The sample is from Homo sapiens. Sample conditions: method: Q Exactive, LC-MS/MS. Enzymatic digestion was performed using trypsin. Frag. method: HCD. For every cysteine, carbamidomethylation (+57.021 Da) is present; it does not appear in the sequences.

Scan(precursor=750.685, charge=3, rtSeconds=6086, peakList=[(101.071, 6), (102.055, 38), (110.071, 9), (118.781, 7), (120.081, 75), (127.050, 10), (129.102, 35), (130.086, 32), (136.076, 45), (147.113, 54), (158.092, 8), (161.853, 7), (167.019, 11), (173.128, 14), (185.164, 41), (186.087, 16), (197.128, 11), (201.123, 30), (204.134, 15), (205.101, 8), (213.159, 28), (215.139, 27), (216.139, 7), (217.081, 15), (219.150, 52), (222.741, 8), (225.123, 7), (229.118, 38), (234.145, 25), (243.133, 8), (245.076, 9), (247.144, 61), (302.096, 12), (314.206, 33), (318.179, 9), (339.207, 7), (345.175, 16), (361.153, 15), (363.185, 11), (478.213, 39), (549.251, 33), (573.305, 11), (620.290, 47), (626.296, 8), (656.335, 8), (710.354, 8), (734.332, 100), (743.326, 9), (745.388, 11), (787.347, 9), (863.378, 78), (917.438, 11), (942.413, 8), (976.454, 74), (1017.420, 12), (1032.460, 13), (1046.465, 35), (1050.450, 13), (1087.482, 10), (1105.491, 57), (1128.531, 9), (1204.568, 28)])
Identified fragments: {"147.113": "y1 +K", "234.145": "y2 +S", "363.185": "y3 +E", "478.213": "y4 +D", "549.251": "y5 +A", "620.290": "y6 +A", "734.332": "y7 +N", "863.378": "y8 +E", "976.454": "y9 +L", "1105.491": "y10 +E", "1204.568": "y11 +V", "213.159": "b2 +LV", "314.206": "b3 +T", "573.305": "b5 +MQ", "745.388": "b7 +TA", "917.438": "b9 +GN(deam)", "129.102": "y1-H2O", "130.086": "y1-NH3", "345.175": "y3-H2O", "1087.482": "y10-H2O", "656.335": "b6-H2O", "1128.531": "b11-NH3", "185.164": "a2", "158.092": "int NA-CO", "173.128": "int VT-CO", "186.087": "int NA", "201.123": "int VT", "215.139": "int EL-CO", "217.081": "int ES", "225.123": "int EL-H2O", "229.118": "int EV", "243.133": "int EL", "245.076": "int N(deam)E", "302.096": "int GN(deam)E", "361.153": "int TMQ", "101.071": "immonium Q", "102.055": "immonium E"}
Rank 1: LVTMQTAGN(deam)EVELENAADESK
How sure: highly likely, 90%
Alternatives: LVTMQ(deam)TAGNEVELENAADESK - less likely, 5%
The doubt is over which residue is modified.
Theoretical neutral mass: 2249.0369 Da | Backbone bonds with an ion: 16 of 20 | Protein: ATP-dependent translocase ABCB1 (ABCB1, P08183) | Neutral mass: 2249.033 Da